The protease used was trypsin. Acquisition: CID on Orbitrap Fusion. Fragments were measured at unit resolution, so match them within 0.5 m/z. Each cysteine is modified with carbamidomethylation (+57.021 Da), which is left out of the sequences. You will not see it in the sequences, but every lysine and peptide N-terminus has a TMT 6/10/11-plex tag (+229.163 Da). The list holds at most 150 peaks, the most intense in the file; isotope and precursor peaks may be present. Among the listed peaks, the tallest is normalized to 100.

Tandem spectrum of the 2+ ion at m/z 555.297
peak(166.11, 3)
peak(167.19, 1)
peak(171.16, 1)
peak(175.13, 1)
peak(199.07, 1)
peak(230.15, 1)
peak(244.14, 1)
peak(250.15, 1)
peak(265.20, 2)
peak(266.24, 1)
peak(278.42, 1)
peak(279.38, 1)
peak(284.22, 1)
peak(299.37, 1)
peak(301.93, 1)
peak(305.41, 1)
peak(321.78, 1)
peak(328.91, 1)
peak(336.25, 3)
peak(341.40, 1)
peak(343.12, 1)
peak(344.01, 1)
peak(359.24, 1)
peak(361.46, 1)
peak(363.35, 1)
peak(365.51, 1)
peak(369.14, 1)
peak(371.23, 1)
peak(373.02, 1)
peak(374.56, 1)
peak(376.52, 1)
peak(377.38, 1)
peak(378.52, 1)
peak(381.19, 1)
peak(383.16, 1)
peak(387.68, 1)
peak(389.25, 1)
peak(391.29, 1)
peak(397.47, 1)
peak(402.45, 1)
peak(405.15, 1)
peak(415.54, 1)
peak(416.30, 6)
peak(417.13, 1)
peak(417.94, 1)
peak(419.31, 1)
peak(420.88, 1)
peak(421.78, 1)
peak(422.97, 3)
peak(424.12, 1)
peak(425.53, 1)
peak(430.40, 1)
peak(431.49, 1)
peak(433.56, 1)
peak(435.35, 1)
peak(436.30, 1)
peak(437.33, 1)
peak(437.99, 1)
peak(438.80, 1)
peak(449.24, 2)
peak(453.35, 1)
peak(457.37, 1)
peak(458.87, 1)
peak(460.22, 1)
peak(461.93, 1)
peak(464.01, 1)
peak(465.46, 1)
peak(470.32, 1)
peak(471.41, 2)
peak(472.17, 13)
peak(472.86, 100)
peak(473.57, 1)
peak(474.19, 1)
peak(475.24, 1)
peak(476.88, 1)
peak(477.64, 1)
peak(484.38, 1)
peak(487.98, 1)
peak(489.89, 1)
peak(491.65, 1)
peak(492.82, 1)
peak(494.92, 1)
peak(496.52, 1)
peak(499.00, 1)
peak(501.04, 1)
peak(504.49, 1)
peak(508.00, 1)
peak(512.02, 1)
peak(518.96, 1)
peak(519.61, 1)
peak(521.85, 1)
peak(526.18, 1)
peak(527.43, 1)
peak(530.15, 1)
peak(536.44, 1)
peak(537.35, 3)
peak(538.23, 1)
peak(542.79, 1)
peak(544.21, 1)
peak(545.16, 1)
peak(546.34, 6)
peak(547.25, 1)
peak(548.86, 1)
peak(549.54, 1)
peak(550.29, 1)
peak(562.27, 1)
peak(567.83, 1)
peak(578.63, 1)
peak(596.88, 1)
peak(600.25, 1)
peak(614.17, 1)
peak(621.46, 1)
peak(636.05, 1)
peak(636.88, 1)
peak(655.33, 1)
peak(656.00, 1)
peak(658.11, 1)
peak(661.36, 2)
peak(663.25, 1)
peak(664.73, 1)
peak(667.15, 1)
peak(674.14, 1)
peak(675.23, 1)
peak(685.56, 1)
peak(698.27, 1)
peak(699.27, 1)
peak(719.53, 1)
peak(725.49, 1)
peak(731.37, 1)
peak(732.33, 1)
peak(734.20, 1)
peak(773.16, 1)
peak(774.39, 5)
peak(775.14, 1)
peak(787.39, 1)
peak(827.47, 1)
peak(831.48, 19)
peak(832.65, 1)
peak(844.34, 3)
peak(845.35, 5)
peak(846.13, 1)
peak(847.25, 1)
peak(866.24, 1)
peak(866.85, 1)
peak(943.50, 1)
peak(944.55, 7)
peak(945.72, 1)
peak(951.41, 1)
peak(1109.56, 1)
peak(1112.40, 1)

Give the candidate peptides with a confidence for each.
GCDVLGLF
P(correct): 0.99

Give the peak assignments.
166.11: y1 | 336.25: y3 | 661.36: b4 | 774.39: b5 | 831.48: b6 | 944.55: b7 | 546.34: parent-H2O²⁺ | 832.65: b6 13C | 945.72: b7 13C